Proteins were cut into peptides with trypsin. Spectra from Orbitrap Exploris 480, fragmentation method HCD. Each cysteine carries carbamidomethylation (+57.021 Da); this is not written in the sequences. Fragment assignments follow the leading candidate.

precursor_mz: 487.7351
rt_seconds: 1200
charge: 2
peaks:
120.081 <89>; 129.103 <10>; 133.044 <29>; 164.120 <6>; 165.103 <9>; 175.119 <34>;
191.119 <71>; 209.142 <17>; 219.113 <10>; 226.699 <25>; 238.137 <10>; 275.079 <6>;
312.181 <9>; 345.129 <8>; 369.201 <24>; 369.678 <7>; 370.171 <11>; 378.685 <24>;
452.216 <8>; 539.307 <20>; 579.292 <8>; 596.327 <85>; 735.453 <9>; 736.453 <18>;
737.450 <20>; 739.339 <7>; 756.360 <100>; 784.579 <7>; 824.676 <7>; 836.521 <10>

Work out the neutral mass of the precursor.
It comes to 973.456 Da, via (m/z − 1.00728) × 2.

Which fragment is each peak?
y1 +R = 175.119, y2 +H = 312.181, y3 +G = 369.201, y5 +GL = 539.307, y6 +G = 596.327, y7 +C = 756.360, y7(2+) = 378.685, y8(2+) +F = 452.216, b2 +AF = 219.113, y7-NH3 = 739.339, y7-NH3(2+) = 370.171, a2 = 191.119, imm F = 120.081, imm C(cam) = 133.044

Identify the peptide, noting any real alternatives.
AFCGGLGHR
Confidence in the match: near certain
Could also be: n/a